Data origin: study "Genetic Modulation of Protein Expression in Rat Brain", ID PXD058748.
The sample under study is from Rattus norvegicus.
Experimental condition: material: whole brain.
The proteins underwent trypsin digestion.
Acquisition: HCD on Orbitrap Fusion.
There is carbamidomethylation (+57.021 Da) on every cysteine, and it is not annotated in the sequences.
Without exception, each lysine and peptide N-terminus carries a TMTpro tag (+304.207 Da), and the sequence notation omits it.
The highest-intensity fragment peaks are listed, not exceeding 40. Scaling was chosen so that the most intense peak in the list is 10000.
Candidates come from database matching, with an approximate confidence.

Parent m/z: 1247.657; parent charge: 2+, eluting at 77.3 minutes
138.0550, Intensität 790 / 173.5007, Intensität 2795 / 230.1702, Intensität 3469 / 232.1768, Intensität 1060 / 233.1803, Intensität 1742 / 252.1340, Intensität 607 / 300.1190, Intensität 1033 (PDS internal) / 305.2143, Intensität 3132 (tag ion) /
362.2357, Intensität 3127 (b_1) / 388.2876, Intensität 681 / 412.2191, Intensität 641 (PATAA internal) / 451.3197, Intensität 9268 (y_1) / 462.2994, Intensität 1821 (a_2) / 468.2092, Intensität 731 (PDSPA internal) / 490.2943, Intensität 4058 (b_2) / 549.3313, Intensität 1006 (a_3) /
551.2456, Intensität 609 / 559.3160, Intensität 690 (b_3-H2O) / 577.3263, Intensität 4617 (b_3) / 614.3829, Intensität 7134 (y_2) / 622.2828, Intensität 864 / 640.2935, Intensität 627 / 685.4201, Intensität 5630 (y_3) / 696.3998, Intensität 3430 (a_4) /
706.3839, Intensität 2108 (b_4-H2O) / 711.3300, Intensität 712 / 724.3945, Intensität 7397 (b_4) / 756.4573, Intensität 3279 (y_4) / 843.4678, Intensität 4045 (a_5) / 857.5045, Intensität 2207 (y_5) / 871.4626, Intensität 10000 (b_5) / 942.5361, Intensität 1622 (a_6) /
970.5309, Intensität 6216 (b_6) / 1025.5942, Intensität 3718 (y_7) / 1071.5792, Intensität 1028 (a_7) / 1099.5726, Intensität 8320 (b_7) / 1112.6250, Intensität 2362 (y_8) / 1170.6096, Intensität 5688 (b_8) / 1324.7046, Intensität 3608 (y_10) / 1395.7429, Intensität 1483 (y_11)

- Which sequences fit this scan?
  GQSFFVEAPDSPATAAYK (99%)

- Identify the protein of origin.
  Cytosolic Fe-S cluster assembly factor NUBP1 (Nubp1, Q5I0L4), residues 280 to 297.

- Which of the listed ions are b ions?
  b1, b2, b3, b4, b5, b6, b7 and b8.

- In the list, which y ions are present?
  y1, y2, y3, y4, y5, y7, y8, y10 and y11.

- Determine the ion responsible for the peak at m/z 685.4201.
  At m/z 685.4201: y_3, corresponding to the last 3 residues (AYK), charge 1+.